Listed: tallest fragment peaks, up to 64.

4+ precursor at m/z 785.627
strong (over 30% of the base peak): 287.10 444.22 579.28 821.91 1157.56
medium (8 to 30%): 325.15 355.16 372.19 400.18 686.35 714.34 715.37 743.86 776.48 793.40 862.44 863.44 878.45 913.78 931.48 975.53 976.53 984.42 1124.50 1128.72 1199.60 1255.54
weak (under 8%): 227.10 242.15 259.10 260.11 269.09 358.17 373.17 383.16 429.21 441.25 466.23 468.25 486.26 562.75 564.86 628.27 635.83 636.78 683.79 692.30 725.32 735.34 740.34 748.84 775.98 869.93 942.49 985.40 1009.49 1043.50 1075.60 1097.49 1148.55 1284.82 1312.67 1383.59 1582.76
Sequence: unidentified
Neutral mass: 3138.479 Da

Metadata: Digest: trypsin. Spectra from Q Exactive, fragmentation method HCD.